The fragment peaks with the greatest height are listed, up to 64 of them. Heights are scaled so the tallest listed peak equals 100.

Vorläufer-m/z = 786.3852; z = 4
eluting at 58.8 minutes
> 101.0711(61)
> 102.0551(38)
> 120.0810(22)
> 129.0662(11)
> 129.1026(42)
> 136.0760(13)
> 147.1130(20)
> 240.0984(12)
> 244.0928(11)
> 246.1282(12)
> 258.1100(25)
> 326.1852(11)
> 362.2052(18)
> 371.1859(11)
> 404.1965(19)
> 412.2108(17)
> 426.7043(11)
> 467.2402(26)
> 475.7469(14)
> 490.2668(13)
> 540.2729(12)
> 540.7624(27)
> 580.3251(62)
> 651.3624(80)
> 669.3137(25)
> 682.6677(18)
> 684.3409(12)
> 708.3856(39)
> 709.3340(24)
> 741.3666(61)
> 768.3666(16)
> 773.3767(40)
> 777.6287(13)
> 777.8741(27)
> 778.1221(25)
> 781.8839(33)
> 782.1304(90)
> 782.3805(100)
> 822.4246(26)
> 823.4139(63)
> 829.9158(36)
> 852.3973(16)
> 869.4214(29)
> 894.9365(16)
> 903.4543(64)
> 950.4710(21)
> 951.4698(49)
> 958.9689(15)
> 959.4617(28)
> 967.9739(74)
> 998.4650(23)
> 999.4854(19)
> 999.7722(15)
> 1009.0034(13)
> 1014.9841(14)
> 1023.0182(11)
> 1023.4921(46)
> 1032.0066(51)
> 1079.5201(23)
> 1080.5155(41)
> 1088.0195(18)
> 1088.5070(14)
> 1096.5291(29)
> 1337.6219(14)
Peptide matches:
  RFYLAGN[Deamidated]QEQEFLKYQQEQGGHQSQK	high, 98%
Modified residues: deamidation on N7; Formula: C138H204N40O45; Calculated mass: 3141.4904 Da; Mass error: +6.8 ppm; Cleavages seen: 20 of 25; Observed mass: 3141.512 Da; Residues the ladder does not order: R1-Y3, Y15-Q16, G21-H22, S24-Q25
Fragment annotation:
- 147.1130: y1
- 362.2052: y3
- 490.2668: y4
- 684.3409: y6
- 741.3666: y7
- 371.1859: y7(2+)
- 869.4214: y8
- 998.4650: y9
- 709.3340: y12(2+)
- 773.3767: y13(2+)
- 829.9158: y14(2+)
- 903.4543: y15(2+)
- 967.9739: y16(2+)
- 1032.0066: y17(2+)
- 1096.5291: y18(2+)
- 467.2402: b3
- 580.3251: b4
- 651.3624: b5
- 326.1852: b5(2+)
- 708.3856: b6
- 823.4139: b7
- 412.2108: b7(2+)
- 951.4698: b8
- 1080.5155: b9
- 540.7624: b9(2+)
- 1337.6219: b11
- 669.3137: b11(2+)
- 1009.0034: b16(2+)
- 999.4854: b25(3+)
- 129.1026: y1-H2O
- 852.3973: y8-NH3
- 426.7043: y8-NH3(2+)
- 894.9365: y15-NH3(2+)
- 958.9689: y16-H2O(2+)
- 959.4617: y16-NH3(2+)
- 1023.4921: y17-NH3(2+)
- 1088.0195: y18-NH3(2+)
- 781.8839: p-H2O(4+)
- 782.1304: p-NH3(4+)
- 129.0662: int. AG
- 240.0984: int. QE-H2O
- 244.0928: int. N[Deamidated]Q
- 258.1100: int. QE
- 101.0711: imm. Q
- 102.0551: imm. E
- 120.0810: imm. F
- 136.0760: imm. Y
- 782.3805: p-NH3(4+) 13C

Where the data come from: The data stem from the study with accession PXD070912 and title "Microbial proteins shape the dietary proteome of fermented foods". Experimental condition: material: tempeh; extract: SDS lysate, S-Trap tryptic peptides. The proteins were cleaved with trypsin. Acquisition details: instrument Orbitrap Exploris 480, fragmentation HCD.